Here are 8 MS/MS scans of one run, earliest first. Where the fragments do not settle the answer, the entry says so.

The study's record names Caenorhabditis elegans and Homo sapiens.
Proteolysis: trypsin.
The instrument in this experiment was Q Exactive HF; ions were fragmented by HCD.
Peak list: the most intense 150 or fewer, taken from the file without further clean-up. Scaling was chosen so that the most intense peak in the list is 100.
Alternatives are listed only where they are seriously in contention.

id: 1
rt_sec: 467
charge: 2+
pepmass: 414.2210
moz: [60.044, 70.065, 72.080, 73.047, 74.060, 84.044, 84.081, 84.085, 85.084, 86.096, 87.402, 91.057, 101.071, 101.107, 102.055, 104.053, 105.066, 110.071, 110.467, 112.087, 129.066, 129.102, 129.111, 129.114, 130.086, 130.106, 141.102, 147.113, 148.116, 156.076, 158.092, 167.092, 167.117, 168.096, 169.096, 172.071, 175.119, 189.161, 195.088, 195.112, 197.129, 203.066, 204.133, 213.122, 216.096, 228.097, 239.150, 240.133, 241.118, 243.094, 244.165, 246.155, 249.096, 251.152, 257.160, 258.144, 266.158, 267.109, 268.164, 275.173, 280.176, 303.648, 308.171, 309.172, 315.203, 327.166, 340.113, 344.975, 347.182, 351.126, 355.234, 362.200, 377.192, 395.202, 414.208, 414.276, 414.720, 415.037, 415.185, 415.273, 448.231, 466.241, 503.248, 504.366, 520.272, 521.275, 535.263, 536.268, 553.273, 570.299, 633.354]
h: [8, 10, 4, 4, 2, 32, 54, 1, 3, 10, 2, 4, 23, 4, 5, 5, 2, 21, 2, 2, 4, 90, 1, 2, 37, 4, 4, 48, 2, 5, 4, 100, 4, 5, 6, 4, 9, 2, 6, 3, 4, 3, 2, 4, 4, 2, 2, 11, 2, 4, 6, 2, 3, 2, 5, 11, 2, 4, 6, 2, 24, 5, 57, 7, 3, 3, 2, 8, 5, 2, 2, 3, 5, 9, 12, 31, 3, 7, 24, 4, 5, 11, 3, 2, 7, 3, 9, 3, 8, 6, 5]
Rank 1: H(cam)LSASQK 45%; (cam)-HLSASQK 45%
These differ only in where the modification sits.
Protein: Cytochrome c oxidase subunit 4 isoform 1, mitochondrial (COX4I1, P13073)
Peak annotations, assuming the first:
147.113 → y1+
275.173 → y2+
362.200 → y3+
520.272 → y5+
633.354 → y6+
308.171 → b2+
395.202 → b3+
466.241 → b4+
553.273 → b5+
129.102 → y1-H2O+
130.086 → y1-NH3+
257.160 → y2-H2O+
258.144 → y2-NH3+
503.248 → y5-NH3+
377.192 → b3-H2O+
448.231 → b4-H2O+
535.263 → b5-H2O+
167.092 → a1+
280.176 → a2+
216.096 → internal-SQ
60.044 → S immonium
84.044 → Q-NH3 immonium
84.081 → K-NH3 immonium
86.096 → L/I immonium
101.071 → Q immonium
101.107 → K immonium
110.071 → H immonium
85.084 → K-NH3 immonium iso1
148.116 → y1+ iso1
168.096 → a1+ iso1
309.172 → b2+ iso1
521.275 → y5+ iso1
536.268 → b5-H2O+ iso1

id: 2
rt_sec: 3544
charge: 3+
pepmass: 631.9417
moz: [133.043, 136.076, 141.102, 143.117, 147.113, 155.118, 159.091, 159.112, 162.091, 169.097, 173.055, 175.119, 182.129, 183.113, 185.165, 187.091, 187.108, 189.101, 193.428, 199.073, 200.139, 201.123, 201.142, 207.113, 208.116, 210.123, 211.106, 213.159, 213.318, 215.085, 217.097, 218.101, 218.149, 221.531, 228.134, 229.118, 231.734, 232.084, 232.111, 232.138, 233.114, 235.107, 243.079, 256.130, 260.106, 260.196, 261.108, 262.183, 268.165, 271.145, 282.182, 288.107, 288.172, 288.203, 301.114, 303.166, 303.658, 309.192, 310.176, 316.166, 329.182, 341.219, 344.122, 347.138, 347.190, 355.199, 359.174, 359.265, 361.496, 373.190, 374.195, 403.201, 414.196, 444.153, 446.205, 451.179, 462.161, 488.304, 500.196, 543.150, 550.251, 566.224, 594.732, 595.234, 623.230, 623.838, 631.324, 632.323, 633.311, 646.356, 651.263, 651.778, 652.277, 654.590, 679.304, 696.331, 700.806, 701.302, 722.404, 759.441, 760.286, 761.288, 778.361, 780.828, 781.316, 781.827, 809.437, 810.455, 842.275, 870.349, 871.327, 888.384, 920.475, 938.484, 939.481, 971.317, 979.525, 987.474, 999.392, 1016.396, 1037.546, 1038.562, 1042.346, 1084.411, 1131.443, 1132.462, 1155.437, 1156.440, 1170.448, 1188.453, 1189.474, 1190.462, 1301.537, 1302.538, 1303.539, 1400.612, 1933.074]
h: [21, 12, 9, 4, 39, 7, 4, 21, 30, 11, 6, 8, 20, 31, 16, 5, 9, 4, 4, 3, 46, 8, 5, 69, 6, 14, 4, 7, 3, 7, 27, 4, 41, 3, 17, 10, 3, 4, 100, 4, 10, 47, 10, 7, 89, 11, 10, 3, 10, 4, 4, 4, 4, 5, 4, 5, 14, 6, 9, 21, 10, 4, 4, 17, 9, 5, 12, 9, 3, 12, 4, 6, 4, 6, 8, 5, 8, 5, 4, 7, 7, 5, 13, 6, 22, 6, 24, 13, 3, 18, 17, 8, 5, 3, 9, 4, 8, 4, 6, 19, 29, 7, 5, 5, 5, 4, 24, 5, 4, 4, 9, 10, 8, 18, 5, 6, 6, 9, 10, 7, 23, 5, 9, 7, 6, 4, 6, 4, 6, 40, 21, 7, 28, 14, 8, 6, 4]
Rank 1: unassigned

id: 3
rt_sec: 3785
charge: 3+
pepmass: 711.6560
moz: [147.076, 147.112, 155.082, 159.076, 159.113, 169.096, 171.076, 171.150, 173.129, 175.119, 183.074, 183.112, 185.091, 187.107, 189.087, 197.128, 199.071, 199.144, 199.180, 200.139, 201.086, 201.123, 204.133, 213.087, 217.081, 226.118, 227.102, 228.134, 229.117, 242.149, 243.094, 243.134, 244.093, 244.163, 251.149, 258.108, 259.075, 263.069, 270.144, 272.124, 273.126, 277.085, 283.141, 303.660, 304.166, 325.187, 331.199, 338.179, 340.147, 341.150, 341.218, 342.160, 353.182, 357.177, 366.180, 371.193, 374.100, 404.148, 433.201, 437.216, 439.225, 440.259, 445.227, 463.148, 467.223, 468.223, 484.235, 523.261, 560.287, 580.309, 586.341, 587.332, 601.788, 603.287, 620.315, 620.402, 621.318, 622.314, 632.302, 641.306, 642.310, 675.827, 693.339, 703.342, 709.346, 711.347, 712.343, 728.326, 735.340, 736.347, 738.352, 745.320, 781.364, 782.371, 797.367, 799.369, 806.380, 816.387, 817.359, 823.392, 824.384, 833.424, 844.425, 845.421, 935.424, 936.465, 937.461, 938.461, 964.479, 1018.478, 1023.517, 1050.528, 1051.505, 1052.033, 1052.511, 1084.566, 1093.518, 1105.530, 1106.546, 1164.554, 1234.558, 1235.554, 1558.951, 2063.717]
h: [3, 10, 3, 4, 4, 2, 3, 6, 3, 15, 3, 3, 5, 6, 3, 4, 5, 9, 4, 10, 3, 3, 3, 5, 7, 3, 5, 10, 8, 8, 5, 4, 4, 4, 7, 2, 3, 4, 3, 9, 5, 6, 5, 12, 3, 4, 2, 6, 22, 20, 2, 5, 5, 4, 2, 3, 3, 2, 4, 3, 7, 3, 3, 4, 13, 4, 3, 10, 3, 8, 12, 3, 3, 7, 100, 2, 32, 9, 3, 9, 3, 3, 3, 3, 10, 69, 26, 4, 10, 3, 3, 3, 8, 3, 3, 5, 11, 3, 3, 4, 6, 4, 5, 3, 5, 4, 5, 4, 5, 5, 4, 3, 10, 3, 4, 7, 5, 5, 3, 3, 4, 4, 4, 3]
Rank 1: SELHIEN(deam)LNM(ox)EADPGQYR 70%; SELHIENLN(deam)M(ox)EADPGQYR 25%
These differ only in where the modification sits.
Protein: Basigin (BSG, P35613)
Peak annotations, assuming the first:
175.119 → y1+
338.179 → y2+
523.261 → y4+
620.315 → y5+
735.340 → y6+
806.380 → y7+
935.424 → y8+
217.081 → b2+
467.223 → b4+
580.309 → b5+
709.346 → b6+
824.384 → b7+
937.461 → b8+
1051.505 → b9+
603.287 → y5-NH3+
199.071 → b2-H2O+
189.087 → a2+
283.141 → internal-PGQ
463.148 → internal-M(ox)EAD
468.223 → b4+ iso1
621.318 → y5+ iso1
736.347 → y6+ iso1
938.461 → b8+ iso1
1052.511 → b9+ iso1

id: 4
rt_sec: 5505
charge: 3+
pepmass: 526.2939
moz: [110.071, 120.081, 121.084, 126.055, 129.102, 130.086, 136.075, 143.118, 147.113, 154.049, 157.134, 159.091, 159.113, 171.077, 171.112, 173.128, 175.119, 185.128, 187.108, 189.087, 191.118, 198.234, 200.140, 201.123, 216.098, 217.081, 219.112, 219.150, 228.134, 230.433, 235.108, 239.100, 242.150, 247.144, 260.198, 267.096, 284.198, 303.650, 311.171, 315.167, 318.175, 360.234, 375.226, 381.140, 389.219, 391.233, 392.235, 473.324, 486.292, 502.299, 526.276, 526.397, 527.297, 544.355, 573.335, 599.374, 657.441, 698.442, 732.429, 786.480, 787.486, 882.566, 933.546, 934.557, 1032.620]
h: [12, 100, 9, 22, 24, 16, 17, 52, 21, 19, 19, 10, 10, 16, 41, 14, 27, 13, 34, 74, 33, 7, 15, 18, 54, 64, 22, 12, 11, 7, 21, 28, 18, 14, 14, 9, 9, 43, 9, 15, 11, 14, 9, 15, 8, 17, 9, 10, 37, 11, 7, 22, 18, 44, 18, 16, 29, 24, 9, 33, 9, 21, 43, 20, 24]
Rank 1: SEISQVFEIALK(cam)R 90%
Mods: carbamidomethylation on K12; Monoisotopic mass: 1575.8621 Da; Error: -1.4 ppm; Protein: Double-stranded RNA-binding protein Staufen homolog 1 (STAU1, O95793); Residues whose order the peaks leave open: S1-E2, I3-Q5
Peak annotations:
175.119 → y1+
360.234 → y2+
473.324 → y3+
544.355 → y4+
657.441 → y5+
786.480 → y6+
933.546 → y7+
1032.620 → y8+
217.081 → b2+
189.087 → a2+
315.167 → internal-SQV
120.081 → F immonium
121.084 → F immonium iso1
787.486 → y6+ iso1
934.557 → y7+ iso1

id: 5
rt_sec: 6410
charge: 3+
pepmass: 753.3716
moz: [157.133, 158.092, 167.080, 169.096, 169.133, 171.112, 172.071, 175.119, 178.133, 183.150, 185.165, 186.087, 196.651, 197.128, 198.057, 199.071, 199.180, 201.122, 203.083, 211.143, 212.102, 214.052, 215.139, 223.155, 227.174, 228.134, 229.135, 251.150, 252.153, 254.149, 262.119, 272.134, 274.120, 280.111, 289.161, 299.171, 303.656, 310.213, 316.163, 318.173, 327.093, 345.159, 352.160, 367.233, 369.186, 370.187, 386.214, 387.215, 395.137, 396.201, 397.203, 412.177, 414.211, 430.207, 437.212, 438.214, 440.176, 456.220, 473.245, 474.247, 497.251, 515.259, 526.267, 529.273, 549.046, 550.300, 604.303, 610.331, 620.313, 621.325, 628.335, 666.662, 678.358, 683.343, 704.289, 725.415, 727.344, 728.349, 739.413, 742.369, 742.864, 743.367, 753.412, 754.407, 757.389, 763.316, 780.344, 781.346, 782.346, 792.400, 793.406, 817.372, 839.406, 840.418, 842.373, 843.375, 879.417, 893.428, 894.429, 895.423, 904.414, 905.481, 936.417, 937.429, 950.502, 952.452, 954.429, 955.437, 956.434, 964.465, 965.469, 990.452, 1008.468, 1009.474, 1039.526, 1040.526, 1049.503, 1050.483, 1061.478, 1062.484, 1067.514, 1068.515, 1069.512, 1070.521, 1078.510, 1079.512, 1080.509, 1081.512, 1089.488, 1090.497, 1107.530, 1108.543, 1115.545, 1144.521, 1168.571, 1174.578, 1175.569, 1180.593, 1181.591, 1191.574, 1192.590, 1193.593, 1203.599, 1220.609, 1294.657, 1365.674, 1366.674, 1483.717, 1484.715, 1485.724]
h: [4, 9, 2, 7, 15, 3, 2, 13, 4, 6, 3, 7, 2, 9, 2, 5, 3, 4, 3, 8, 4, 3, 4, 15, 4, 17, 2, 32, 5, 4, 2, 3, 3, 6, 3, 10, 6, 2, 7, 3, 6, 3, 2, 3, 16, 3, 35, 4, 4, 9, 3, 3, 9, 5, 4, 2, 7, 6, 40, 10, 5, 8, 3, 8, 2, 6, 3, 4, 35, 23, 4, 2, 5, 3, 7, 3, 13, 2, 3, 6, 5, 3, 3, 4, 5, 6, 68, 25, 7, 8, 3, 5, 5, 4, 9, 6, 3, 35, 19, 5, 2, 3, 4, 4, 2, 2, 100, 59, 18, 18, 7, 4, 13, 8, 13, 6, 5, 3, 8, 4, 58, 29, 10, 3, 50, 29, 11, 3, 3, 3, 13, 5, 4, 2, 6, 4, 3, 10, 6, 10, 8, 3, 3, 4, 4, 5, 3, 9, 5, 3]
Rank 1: HLYTLD(-h2o)GGDIINALC(cam)FSPNR 65%; HLYTLDGGD(-h2o)IINALC(cam)FSPNR 20%
These differ only in where the modification sits.
Protein: Small ribosomal subunit protein RACK1 (RACK1, P63244)
Peak annotations, assuming the first:
175.119 → y1+
289.161 → y2+
386.214 → y3+
473.245 → y4+
620.313 → y5+
780.344 → y6+
893.428 → y7+
964.465 → y8+
1078.510 → y9+
251.150 → b2+
414.211 → b3+
515.259 → b4+
839.406 → b8+
954.429 → b9+
1067.514 → b10+
1180.593 → b11+
1365.674 → b13+
683.343 → b13++
158.092 → y1-NH3+
272.134 → y2-NH3+
369.186 → y3-NH3+
456.220 → y4-NH3+
763.316 → y6-NH3+
1061.478 → y9-NH3+
396.201 → b3-H2O+
497.251 → b4-H2O+
610.331 → b5-H2O+
936.417 → b9-H2O+
1049.503 → b10-H2O+
223.155 → a2+
186.087 → internal-NA
197.128 → internal-TL-H2O
199.180 → internal-II-CO
212.102 → internal-PN
215.139 → internal-TL
227.174 → internal-II
228.134 → internal-IN
274.120 → internal-LC(cam)
299.171 → internal-INA
327.093 → internal-D(-h2o)GGD
345.159 → internal-ALC(cam)
395.137 → internal-C(cam)FS
229.135 → internal-IN iso1
252.153 → b2+ iso1
370.187 → y3-NH3+ iso1
387.215 → y3+ iso1
397.203 → b3-H2O+ iso1
474.247 → y4+ iso1
781.346 → y6+ iso1
782.346 → y6+ iso2
894.429 → y7+ iso1
955.437 → b9+ iso1
956.434 → b9+ iso2
965.469 → y8+ iso1
1062.484 → y9-NH3+ iso1
1068.515 → b10+ iso1
1069.512 → b10+ iso2
1070.521 → b10+ iso3
1079.512 → y9+ iso1
1080.509 → y9+ iso2
1081.512 → y9+ iso3
1181.591 → b11+ iso1
1366.674 → b13+ iso1

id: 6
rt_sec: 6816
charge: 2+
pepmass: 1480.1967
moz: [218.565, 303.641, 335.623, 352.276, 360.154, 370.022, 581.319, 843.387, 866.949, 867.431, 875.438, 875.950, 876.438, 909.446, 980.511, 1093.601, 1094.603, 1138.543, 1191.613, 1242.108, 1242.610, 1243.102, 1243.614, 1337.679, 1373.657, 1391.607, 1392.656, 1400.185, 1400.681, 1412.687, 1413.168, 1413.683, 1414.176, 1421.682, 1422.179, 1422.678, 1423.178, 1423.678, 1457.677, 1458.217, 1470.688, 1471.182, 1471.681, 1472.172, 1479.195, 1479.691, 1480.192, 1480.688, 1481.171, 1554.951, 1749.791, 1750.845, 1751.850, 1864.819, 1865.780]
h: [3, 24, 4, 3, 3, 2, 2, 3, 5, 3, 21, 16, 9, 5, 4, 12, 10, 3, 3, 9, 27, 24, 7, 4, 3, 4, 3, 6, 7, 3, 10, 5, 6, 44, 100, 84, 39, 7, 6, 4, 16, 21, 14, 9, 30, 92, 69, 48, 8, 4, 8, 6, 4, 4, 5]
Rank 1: DPFDTLATMTDQ(deam)QREDITSSAQFALR selected as M+1 40%; DPFDTLATMTDQQ(deam)REDITSSAQFALR selected as M+1 40%; DPFDTLATMTDQQREDITSSAQFALR selected as M+2 5%
The 1 Da shift has two readings: isotope or deamidation.
Protein: Zinc finger RNA-binding protein (ZFR, Q96KR1)
Peak annotations, assuming the first:
980.511 → y9+
1093.601 → y10+
1337.679 → y12+
1750.845 → y15+
875.950 → y15++
1242.610 → y22++
1373.657 → y24++
1422.179 → y25++
360.154 → b3+
1865.780 → b16+
1392.656 → b25++
1191.613 → y11-NH3+
866.949 → y15-H2O++
867.431 → y15-NH3++
1413.168 → y25-H2O++
843.387 → b8-H2O+
1470.688 → precursor-H2O++
1479.691 → precursor++
1094.603 → y10+ iso1
1243.102 → y22++ iso1
1243.614 → y22++ iso2
1422.678 → y25++ iso1
1423.178 → y25++ iso2
1423.678 → y25++ iso3
1471.182 → precursor-H2O++ iso1
1471.681 → precursor-H2O++ iso2
1472.172 → precursor-H2O++ iso3
1480.192 → precursor++ iso1
1480.688 → precursor++ iso2
1751.850 → y15+ iso1

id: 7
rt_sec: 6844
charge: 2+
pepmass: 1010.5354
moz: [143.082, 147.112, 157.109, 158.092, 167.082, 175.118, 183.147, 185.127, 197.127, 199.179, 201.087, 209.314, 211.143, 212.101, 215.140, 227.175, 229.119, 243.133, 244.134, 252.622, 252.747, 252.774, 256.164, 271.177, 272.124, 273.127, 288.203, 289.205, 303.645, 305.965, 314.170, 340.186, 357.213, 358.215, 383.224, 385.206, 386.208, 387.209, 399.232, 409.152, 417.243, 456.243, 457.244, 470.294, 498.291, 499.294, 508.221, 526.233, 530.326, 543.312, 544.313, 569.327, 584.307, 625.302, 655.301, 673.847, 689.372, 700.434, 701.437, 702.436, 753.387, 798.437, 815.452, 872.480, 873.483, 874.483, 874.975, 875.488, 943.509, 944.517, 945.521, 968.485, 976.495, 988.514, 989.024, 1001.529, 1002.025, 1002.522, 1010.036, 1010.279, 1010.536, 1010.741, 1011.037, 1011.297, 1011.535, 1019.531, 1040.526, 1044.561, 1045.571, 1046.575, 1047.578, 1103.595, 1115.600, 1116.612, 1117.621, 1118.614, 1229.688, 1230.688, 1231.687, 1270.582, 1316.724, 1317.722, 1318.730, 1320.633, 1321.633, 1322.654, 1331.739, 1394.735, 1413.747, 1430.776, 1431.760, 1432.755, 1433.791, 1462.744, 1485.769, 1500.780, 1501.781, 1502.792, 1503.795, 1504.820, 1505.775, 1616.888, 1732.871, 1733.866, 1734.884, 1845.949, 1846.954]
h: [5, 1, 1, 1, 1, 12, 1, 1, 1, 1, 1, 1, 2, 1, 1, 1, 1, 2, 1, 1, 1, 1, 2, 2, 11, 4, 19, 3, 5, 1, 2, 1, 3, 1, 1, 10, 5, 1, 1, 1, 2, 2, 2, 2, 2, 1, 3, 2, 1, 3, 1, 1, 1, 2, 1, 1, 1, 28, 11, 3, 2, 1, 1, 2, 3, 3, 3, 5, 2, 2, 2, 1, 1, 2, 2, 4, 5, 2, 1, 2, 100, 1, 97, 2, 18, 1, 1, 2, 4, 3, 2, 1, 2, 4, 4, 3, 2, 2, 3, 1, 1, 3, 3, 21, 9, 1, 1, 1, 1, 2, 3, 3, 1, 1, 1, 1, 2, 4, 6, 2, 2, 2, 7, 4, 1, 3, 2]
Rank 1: no reliable match

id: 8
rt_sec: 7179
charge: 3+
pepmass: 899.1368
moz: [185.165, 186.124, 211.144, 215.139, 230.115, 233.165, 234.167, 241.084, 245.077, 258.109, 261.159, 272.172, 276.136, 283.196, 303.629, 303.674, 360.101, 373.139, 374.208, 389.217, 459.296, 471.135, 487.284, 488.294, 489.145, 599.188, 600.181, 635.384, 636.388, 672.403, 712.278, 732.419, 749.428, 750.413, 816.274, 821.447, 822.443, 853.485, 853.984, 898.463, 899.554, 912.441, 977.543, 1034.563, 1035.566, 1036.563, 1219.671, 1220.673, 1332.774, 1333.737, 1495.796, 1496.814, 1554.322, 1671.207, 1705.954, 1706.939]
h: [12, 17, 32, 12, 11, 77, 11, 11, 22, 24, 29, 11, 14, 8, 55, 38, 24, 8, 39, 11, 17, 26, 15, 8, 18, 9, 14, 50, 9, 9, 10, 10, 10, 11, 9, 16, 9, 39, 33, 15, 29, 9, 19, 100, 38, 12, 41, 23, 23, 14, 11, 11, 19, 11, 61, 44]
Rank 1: LFQEDDEIPLYLK(cam)GGVADALLYR 40%
Peak annotations:
635.384 → y5+
750.413 → y6+
821.447 → y7+
977.543 → y9+
1034.563 → y10+
1219.671 → y11+
1332.774 → y12+
1705.954 → y15+
853.485 → y15++
261.159 → b2+
389.217 → b3+
233.165 → a2+
211.144 → internal-IP
230.115 → internal-QE-CO
245.077 → internal-ED
258.109 → internal-QE
276.136 → internal-FQ
360.101 → internal-EDD
374.208 → internal-PLY
489.145 → internal-EDDE
672.403 → internal-PLYLK(cam)
234.167 → a2+ iso1
636.388 → y5+ iso1
853.984 → y15++ iso1
1035.566 → y10+ iso1
1036.563 → y10+ iso2
1220.673 → y11+ iso1